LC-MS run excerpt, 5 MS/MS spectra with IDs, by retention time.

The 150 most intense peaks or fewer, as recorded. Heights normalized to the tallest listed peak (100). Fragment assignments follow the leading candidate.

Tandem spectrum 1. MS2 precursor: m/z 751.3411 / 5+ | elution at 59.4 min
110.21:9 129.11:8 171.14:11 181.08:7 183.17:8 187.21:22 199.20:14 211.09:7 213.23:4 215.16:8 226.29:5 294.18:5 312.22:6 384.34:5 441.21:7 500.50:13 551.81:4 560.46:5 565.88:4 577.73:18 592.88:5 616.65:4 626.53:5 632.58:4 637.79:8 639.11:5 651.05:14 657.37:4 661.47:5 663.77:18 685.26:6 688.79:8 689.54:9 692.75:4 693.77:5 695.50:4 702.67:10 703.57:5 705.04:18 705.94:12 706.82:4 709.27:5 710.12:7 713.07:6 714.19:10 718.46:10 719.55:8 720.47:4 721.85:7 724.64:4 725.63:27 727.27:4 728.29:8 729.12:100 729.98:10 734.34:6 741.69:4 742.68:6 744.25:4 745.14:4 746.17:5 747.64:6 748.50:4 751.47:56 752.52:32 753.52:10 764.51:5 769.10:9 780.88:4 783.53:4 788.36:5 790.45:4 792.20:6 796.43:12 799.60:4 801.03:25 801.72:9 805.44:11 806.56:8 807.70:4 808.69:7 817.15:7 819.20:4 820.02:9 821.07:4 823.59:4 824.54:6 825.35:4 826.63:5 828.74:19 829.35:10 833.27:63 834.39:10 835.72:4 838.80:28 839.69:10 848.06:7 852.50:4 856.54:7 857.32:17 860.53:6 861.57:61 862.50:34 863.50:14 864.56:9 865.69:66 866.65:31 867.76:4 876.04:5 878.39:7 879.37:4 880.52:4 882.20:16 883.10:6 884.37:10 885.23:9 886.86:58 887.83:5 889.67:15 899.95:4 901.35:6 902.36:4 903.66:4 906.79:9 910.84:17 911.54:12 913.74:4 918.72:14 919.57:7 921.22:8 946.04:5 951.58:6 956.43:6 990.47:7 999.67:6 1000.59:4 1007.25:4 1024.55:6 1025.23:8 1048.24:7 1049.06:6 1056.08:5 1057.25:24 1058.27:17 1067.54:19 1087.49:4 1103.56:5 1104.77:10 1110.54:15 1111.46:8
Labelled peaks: y16 2+ at 865.69, y20 2+ at 1057.25, y12 2+ at 651.05, y27 3+ or b27 3+ at 918.72, y7 at 805.44, y6 at 718.46, imm. H at 110.21, a2 at 183.17, b2 at 211.09, b3 at 312.22, b8 at 901.35, b10 at 1103.56, y5 at 661.47, b8 iso1 at 902.36
Peptide: IPTLEECDVCHGSGAKPGTQPQTCPTCHGSGQVQMR
Confidence in the match: 0.90
Next best: nothing close

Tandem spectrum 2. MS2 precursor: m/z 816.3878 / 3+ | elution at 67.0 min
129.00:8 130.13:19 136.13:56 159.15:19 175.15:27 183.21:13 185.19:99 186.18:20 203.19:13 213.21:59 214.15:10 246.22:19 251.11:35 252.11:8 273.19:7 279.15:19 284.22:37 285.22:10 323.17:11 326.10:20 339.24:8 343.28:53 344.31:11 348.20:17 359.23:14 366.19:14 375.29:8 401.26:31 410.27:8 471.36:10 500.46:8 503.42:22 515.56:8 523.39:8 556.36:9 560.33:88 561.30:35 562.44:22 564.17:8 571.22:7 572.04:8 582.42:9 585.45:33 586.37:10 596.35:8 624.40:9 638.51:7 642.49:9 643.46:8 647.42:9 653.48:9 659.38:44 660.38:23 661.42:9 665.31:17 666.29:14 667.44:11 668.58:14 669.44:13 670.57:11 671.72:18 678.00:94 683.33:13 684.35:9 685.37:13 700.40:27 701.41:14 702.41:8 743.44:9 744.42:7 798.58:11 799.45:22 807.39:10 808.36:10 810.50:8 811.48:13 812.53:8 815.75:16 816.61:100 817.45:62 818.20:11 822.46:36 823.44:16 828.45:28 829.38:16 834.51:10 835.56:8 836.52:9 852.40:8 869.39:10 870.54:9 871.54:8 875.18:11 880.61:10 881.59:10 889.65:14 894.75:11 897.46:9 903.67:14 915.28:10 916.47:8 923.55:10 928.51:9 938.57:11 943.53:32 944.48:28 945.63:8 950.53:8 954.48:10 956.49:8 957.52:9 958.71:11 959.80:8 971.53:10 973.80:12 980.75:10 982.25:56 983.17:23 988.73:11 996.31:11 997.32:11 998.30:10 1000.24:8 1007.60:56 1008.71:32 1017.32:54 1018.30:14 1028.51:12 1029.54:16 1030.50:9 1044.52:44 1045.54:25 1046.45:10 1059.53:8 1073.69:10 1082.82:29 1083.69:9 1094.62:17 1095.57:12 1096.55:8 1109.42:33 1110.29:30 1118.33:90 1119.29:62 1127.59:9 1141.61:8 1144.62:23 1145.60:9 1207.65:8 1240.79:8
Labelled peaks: a2 at 185.19, y21 2+ at 1118.33, b2 at 213.21, imm. Y at 136.13, y19 2+ at 1017.32, y3 at 343.28, y9 at 1044.52, y18 3+ at 659.38, b3 at 284.22, y5 at 585.45, y8 at 943.53, y20 2+ at 1082.82, y7 at 828.45, y1 at 175.15, y6 at 700.40, y9 iso1 at 1045.54, y2 at 246.22, y7 iso1 at 829.38, y16 2+ at 903.67, y6 iso1 at 701.41, y6-NH3 at 683.33, y18 2+ at 988.73, y15 2+ at 875.18, y5 iso1 at 586.37, y4 at 471.36, b12 at 1127.59, b7-H2O at 624.40, b9 at 836.52, b7 at 642.49, y10 at 1207.65, b13 at 1240.79
Peptide: LVAMGGIGHTSCLYTDQDNQPAR
Confidence in the match: 0.90
Next best: nothing close

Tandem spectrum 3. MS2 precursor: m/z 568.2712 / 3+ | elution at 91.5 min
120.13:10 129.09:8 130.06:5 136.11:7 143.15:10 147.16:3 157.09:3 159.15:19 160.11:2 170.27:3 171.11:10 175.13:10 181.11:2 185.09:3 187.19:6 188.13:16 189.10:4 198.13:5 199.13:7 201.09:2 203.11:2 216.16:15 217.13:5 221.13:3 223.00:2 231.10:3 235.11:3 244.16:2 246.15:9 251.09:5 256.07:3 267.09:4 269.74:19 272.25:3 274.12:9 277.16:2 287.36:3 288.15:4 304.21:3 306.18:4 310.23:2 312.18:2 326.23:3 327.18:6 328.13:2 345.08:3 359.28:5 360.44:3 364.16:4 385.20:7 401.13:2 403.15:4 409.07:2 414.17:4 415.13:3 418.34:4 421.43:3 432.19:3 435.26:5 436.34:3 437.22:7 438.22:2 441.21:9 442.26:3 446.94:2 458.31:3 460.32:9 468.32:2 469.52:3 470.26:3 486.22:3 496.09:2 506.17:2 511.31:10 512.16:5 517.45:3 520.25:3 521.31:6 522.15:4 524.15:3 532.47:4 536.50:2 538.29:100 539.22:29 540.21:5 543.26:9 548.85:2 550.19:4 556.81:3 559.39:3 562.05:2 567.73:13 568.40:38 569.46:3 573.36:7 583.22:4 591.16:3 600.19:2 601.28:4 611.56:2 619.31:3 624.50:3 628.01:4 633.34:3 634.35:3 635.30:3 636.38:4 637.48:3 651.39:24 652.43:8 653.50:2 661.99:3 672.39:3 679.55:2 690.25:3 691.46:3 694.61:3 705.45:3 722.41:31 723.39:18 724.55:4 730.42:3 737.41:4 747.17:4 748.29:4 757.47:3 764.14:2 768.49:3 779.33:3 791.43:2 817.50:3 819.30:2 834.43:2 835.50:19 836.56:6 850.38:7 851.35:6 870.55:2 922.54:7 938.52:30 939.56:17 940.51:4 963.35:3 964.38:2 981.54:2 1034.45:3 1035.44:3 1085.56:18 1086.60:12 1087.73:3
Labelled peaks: y4 at 538.29, y6 at 722.41, y8 at 938.52, y4 iso1 at 539.22, y5 at 651.39, y7 at 835.50, y4 2+ at 269.74, imm. W at 159.15, y9 at 1085.56, y6 iso1 at 723.39, y8 iso1 at 939.56, a2 at 188.13, b2 at 216.16, y9 iso1 at 1086.60, y1 at 175.13, imm. F at 120.13, y3 at 441.21, y9 2+ at 543.26, y5 iso1 at 652.43, y7 iso1 at 836.56, y2 at 304.21, b3 at 345.08, b4 at 432.19, y3 iso1 at 442.26
Peptide: NTESWFCLALPHER
Confidence in the match: 0.90
Next best: nothing close

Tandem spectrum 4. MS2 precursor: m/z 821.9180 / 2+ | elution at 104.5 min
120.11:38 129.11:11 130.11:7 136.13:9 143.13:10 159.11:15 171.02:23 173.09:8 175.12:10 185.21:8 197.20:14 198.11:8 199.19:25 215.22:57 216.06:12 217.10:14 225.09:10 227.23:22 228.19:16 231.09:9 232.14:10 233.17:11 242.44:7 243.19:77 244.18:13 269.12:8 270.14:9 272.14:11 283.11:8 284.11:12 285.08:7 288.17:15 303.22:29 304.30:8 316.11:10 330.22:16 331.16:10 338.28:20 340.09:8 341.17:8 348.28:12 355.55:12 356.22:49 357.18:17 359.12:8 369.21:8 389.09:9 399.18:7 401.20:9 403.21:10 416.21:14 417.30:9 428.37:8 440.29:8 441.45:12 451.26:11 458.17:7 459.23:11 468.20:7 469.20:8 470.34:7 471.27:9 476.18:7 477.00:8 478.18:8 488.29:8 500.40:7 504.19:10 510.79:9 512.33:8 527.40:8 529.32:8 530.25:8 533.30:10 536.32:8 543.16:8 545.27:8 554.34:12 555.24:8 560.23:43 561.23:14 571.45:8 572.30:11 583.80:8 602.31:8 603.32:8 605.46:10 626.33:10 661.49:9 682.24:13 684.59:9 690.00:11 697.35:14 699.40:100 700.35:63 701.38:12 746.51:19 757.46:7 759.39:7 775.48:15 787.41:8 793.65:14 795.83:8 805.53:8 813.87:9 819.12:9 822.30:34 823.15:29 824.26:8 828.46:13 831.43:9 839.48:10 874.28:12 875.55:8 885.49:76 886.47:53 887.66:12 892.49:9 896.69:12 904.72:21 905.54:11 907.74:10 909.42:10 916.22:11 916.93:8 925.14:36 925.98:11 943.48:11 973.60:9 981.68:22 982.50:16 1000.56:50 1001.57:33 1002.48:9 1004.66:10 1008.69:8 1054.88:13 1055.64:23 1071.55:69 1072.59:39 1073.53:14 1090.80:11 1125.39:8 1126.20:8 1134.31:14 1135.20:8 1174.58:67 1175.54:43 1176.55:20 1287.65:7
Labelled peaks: y6 at 699.40, b2 at 243.19, y8 at 885.49, y10 at 1071.55, y11 at 1174.58, a2 at 215.22, y8 iso1 at 886.47, y9 at 1000.56, b3 at 356.22, y11 iso1 at 1175.54, y10 iso1 at 1072.59, y9 iso1 at 1001.57, y3 at 303.22, b3-H2O at 338.28, b3 iso1 at 357.18, imm. W at 159.11, y4 at 416.21, y7 at 828.46, b5-H2O at 554.34, b4-H2O at 451.26, b5 at 572.30, b2-H2O at 225.09, y2 at 232.14, y1 at 175.12, y5 at 602.31, b4 at 469.20, y10 2+ at 536.32, y4-NH3 at 399.18, y12 at 1287.65, y14 2+ at 757.46
Peptide: EILLCADGEPWLAGR
Confidence in the match: 0.90
Next best: nothing close

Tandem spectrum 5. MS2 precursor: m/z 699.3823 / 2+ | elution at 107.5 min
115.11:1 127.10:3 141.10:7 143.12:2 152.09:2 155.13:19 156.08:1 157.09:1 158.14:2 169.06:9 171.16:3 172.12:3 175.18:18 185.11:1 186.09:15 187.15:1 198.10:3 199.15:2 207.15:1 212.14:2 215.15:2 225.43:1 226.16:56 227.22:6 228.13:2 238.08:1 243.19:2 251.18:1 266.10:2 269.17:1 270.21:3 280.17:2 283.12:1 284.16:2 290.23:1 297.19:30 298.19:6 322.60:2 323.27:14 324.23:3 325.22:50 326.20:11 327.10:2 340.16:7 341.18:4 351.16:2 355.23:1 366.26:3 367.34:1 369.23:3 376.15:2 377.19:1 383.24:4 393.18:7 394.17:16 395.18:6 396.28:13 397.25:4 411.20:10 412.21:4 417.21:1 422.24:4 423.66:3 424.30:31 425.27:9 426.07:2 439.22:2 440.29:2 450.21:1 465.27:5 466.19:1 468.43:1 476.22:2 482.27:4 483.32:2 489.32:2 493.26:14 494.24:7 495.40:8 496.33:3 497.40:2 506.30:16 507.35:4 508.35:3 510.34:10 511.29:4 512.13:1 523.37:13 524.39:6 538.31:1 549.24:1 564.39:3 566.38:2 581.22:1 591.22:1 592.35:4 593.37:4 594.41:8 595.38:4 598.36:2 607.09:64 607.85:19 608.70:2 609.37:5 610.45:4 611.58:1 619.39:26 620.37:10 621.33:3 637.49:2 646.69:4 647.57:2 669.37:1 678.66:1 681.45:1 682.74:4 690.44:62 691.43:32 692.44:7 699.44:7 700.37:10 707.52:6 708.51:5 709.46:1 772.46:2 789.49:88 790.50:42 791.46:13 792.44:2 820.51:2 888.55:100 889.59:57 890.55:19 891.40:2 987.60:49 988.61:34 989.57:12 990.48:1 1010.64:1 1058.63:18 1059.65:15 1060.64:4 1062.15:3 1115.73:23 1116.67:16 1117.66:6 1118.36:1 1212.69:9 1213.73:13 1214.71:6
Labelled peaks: y8 at 888.55, y7 at 789.49, y12 2+ at 607.09, y8 iso1 at 889.59, y9 at 987.60, y7 iso1 at 790.50, y9 iso1 at 988.61, y5 at 619.39, y11 at 1115.73, y10 at 1058.63, y1 at 175.18, y4 at 506.30, b5-NH3 at 394.17, y11 iso1 at 1116.67, b2 at 186.09, y10 iso1 at 1059.65, b6-NH3 at 493.26, b4-NH3 at 323.27, b5 at 411.20, y5 iso1 at 620.37, b6 at 510.34, y12 at 1212.69, b2-NH3 at 169.06, b4 at 340.16, b5-NH3 iso1 at 395.18, b7 at 609.37, b8 at 708.51, b7-NH3 at 592.35, y4 iso1 at 507.35, a5 at 383.24, b6 iso1 at 511.29, a6 at 482.27, b3-NH3 at 266.10, y4-NH3 at 489.32, y7-NH3 at 772.46, b8 iso1 at 709.46
Peptide: ANPGAVVVAIICDR
Confidence in the match: 0.90
Next best: nothing close

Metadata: Proteins were cut into peptides with trypsin. Note that the data were acquired on Orbitrap Fusion with HCD fragmentation. Expect fragment mass errors of up to 0.5 m/z.